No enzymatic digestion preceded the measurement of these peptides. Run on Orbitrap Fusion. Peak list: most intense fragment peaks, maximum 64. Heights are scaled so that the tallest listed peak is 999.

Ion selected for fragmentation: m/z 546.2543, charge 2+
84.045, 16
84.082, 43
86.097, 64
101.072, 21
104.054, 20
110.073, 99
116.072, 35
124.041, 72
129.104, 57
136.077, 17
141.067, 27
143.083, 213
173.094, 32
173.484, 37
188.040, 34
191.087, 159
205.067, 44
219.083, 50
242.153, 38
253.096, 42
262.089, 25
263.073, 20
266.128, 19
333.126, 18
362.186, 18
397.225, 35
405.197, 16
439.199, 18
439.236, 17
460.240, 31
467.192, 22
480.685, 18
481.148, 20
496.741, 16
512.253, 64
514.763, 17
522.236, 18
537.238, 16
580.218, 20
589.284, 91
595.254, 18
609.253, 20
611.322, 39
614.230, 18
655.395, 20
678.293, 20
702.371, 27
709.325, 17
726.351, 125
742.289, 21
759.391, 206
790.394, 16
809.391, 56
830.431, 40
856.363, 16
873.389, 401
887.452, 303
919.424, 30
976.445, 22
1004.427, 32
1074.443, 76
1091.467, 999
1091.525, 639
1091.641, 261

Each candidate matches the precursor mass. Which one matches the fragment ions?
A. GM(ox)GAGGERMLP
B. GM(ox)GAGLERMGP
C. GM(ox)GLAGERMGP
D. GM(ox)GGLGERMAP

B, sequence GM(ox)GAGLERMGP. The matched b and y ions number 9 for A, 13 for B, 10 for C and 6 for D.

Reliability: 99%
Peak labels: 84.045 immonium E-H2O, 86.097 immonium L/I, 104.054 immonium M, 116.072 y1, 141.067 b2-CH4SO, 173.094 y2, 205.067 b2, 262.089 b3, 333.126 b4, 439.236 b6-CH4SO, 460.240 y4, 589.284 y5, 702.371 y6, 759.391 y7, 830.431 y8, 887.452 y9, 919.424 b9, 976.445 b10
Likely also present: SMM(ox)DVDHQI (2+, m/z 546.23): 219.083 b2, 397.225 y3, 481.148 b4, 512.253 y4, 580.218 b5, 611.322 y5, 726.351 y6, 873.389 y7, 1004.427 y8